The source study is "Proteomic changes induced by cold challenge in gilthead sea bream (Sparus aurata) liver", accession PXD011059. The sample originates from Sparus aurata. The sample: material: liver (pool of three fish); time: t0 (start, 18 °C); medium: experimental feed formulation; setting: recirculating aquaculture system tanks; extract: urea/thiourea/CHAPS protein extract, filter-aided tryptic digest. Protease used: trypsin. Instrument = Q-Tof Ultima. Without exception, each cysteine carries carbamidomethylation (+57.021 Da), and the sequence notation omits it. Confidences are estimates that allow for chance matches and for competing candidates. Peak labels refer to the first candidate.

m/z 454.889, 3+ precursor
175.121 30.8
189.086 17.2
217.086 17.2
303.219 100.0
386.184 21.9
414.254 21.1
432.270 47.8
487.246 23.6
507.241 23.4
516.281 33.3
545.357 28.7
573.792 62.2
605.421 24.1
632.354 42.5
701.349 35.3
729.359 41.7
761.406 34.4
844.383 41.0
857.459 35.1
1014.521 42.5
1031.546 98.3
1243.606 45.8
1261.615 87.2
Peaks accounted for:
303.219,y(2)
1031.546,y(8)
1261.615,y(10)
573.792,y(9)^2
432.270,y(3)
1243.606,y(10)-H2O
632.354,y(5)
1014.521,y(8)-NH3
761.406,y(6)
516.281,y(8)^2
175.121,y(1)
545.357,y(4)
386.184,int(DNR)
414.254,y(3)-H2O
189.086,a(2)
217.086,b(2)
Potential peptides: {"TDDNRESLEKR": "99%"}